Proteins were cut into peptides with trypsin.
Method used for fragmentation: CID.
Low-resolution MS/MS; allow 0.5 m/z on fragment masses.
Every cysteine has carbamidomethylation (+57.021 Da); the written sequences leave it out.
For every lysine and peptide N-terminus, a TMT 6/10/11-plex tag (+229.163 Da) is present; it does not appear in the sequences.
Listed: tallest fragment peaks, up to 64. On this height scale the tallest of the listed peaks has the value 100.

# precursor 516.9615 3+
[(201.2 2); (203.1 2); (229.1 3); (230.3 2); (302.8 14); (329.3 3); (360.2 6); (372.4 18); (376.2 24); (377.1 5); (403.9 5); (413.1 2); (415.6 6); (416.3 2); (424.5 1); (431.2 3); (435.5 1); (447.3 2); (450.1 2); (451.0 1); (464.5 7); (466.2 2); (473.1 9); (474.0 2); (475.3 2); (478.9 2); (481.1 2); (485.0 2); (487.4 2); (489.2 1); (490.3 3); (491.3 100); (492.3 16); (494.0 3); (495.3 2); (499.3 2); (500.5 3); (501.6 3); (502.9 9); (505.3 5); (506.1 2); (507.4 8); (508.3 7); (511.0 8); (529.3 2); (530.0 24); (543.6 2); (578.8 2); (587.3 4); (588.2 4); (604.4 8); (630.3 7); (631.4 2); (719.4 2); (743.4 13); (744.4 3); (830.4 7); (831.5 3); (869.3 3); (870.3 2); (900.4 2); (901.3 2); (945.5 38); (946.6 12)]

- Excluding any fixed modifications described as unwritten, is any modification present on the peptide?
  Nope.

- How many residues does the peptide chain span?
  9 residues long.

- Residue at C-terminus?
  K = lysine.

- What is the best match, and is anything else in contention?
  VWDLSDIDK
Estimated probability: 0.99

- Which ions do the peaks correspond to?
  y3 2+ (302.8); b1 (329.3); y4 2+ (360.2); b4 2+ (372.4); y1 (376.2); y1 iso1 (377.1); y5 2+ (403.9); b5 2+ (415.6); b6 2+ (473.1); y2 (491.3); y2 iso1 (492.3); b7 2+ (530.0); y3 (604.4); b3 (630.3); b3 iso1 (631.4); y4 (719.4); b4 (743.4); b4 iso1 (744.4); b5 (830.4); b5 iso1 (831.5); b6 (945.5); b6 iso1 (946.6)